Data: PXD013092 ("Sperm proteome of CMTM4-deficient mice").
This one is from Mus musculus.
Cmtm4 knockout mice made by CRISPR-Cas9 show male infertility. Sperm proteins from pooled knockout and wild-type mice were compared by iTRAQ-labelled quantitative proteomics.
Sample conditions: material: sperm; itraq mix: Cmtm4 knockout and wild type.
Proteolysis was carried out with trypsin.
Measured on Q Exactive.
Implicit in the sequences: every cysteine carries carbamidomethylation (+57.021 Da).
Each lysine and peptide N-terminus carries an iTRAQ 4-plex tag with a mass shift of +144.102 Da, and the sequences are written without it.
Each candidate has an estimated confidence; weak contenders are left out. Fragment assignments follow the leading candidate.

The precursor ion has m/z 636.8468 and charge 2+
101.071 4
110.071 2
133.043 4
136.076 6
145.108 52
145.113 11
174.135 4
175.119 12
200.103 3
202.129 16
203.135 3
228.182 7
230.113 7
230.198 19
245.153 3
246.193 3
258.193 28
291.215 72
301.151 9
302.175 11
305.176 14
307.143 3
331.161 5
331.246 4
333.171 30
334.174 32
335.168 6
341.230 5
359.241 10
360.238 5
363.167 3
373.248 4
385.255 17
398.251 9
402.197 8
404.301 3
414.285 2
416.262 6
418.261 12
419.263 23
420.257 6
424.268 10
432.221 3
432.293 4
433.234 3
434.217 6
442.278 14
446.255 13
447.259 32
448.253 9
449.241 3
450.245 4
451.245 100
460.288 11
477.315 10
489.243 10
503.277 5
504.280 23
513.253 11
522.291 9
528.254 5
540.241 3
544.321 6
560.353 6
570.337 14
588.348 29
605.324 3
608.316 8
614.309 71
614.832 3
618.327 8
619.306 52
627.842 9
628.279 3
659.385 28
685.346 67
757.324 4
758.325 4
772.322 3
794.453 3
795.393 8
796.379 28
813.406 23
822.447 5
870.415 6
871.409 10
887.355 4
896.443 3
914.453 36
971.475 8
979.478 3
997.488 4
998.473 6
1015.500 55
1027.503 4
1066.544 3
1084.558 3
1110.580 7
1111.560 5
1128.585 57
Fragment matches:
y1 +K 291.215
y2 +C 451.245
y3 +Y 614.309
y4 +A 685.346
y5 +Q 813.406
y6 +T 914.453
y7 +T 1015.500
b1 +L 258.193
b2 +T 359.241
b3 +T 460.288
b4 +Q 588.348
b5 +A 659.385
b6 +Y 822.447
y2-18 433.234
y2-17 434.217
y5-17 796.379
y6-18 896.443
y7-18 997.488
y7-17 998.473
b2-18 341.230
b3-18 442.278
b4-18 570.337
a1 230.198
a2 331.246
a3 432.293
a4 560.353
a6 794.453
precursor-18^2 627.842
internal-QA 200.103
internal-TQ 230.113
internal-TQA 301.151
internal-TTQ 331.161
internal-QAY 363.167
internal-TTQA 402.197
imm(Q) 101.071
imm(C(cam)) 133.043
imm(Y) 136.076
cleaved tag 145.108
Peptide: LTTQAYCK, confident, 99%
Elemental formula: C50[13C]6H93N13[15N]2O16S
Calculated monoisotopic mass: 1271.6787 Da
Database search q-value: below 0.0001
Order taken from the database: none